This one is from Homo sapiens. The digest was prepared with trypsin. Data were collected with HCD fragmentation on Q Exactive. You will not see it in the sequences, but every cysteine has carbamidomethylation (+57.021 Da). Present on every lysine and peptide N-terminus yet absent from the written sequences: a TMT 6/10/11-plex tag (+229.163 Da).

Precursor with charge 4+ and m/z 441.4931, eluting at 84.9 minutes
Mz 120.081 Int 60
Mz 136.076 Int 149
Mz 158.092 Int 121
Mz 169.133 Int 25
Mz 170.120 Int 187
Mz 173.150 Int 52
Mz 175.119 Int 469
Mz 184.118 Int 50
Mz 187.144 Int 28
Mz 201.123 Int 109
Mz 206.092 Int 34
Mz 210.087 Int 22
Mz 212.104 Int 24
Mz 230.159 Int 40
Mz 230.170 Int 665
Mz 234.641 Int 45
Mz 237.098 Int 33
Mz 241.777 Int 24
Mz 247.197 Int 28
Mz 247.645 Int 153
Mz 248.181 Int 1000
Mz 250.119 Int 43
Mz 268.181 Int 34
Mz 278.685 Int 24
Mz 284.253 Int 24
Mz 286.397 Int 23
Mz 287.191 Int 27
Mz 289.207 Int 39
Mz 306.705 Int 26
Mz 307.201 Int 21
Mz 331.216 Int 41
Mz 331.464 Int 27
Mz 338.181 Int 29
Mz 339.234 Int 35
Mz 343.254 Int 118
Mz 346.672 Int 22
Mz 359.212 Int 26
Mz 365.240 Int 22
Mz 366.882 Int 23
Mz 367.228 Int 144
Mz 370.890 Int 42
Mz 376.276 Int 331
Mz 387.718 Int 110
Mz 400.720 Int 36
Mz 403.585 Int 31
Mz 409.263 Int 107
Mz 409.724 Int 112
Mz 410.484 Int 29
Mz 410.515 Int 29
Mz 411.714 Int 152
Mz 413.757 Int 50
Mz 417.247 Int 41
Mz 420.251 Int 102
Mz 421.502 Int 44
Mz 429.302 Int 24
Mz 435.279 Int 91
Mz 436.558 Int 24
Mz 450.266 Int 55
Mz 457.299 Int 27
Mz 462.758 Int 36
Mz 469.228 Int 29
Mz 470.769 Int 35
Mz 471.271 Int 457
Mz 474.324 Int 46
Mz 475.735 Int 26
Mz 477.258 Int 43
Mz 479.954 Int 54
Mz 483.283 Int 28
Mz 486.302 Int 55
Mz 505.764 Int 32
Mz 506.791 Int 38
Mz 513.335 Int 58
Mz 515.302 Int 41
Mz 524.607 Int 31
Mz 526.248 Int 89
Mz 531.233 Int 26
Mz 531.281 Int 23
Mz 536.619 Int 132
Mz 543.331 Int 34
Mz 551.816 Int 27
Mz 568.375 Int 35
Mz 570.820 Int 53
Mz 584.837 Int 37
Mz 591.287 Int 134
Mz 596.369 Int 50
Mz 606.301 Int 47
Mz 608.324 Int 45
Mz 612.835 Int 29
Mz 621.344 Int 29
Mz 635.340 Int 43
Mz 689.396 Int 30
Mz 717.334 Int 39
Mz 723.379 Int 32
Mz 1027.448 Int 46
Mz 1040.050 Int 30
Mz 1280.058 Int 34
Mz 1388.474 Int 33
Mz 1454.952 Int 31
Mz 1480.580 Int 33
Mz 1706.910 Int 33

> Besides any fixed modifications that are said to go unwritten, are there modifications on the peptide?
No modifications to list.

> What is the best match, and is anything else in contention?
LNRVNDAQEYRR (prob. 0.99)

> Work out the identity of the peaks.
immonium Y 136.076
y1-NH3+ 158.092
y1+ 175.119
cleaved tag 230.170
y3++ 247.645
b3++ 307.201
y2+ 331.216
b1+ 343.254
y6++ 411.714
b5++ 413.757
a2+ 429.302
b2+ 457.299
b6-NH3++ 462.758
y7++ 469.228
b6++ 471.271
y3-NH3+ 477.258
b7++ 506.791
y8++ 526.248
b8++ 570.820
b3-NH3+ 596.369
y4-NH3+ 606.301
b9++ 635.340

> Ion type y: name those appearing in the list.
y1, y2, y3, y6, y7 and y8.

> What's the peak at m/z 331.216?
The ion at m/z 331.216 is y2+, corresponding to the last 2 residues (RR), charge 1+.

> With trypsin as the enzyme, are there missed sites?
2 in total, after R3 and R11.

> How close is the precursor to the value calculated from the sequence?
Referenced to the computed m/z of 441.4932, the error is -0.2 ppm.